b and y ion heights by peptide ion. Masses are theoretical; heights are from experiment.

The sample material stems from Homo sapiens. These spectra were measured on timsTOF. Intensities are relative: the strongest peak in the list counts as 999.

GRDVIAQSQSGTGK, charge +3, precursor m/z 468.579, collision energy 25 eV
<peaks>
329.157 = 702 [b3]
362.203 = 453 [y4]
428.225 = 617 [b4]
449.235 = 515 [y5]
541.309 = 843 [b5]
577.294 = 765 [y6]
612.346 = 812 [b6]
664.326 = 983 [y7]
740.405 = 468 [b7]
792.385 = 999 [y8]
827.437 = 281 [b8]
863.422 = 351 [y9]
</peaks>

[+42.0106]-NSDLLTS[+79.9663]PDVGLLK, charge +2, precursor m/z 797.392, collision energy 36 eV
<peaks>
260.197 = 256 [y2]
359.120 = 563 [b3]
373.281 = 168 [y3]
430.302 = 537 [y4]
472.204 = 999 [b4]
529.371 = 333 [y5]
585.288 = 447 [b5]
644.398 = 173 [y6]
686.336 = 237 [b6]
741.451 = 441 [y7]
853.334 = 150 [b7]
908.449 = 619 [y8]
1009.497 = 467 [y9]
1065.414 = 191 [b9]
1122.581 = 160 [y10]
1164.482 = 57 [b10]
1221.504 = 108 [b11]
1235.665 = 160 [y11]
1334.588 = 145 [b12]
1350.692 = 139 [y12]
</peaks>

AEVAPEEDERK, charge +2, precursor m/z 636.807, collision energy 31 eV
<peaks>
300.155 = 999 [b3]
371.193 = 639 [b4]
432.257 = 827 [y3]
547.283 = 377 [y4]
676.326 = 532 [y5]
805.369 = 450 [y6]
902.421 = 811 [y7]
973.458 = 819 [y8]
1072.527 = 475 [y9]
1126.501 = 491 [b10]
1201.570 = 467 [y10]
</peaks>

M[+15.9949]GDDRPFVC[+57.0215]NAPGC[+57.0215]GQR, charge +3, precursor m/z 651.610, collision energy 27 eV
<peaks>
337.656 = 234 [y6^2]
360.199 = 231 [y3]
520.230 = 302 [y4]
547.723 = 406 [b9^2]
559.745 = 385 [y10^2]
577.251 = 169 [y5]
604.745 = 400 [b10^2]
640.263 = 999 [b11^2]
674.304 = 409 [y6]
688.272 = 225 [b6]
688.790 = 196 [b12^2]
745.341 = 169 [y7]
759.856 = 187 [y13^2]
817.370 = 338 [y14^2]
835.340 = 225 [b7]
859.384 = 243 [y8]
874.883 = 116 [y15^2]
903.394 = 160 [y16^2]
934.409 = 450 [b8]
1019.415 = 62 [y9]
1094.439 = 30 [b9]
1279.519 = 208 [b11]
</peaks>

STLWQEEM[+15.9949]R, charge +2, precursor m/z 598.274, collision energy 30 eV
<peaks>
322.154 = 383 [y2]
451.197 = 291 [y3]
488.250 = 229 [b4]
580.240 = 358 [y4]
708.298 = 999 [y5]
894.377 = 395 [y6]
1007.461 = 325 [y7]
</peaks>

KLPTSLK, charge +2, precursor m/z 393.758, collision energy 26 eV
<peaks>
260.197 = 407 [y2]
347.229 = 507 [y3]
440.287 = 150 [b4]
448.277 = 400 [y4]
527.319 = 93 [b5]
545.329 = 999 [y5]
640.403 = 542 [b6]
658.413 = 428 [y6]
</peaks>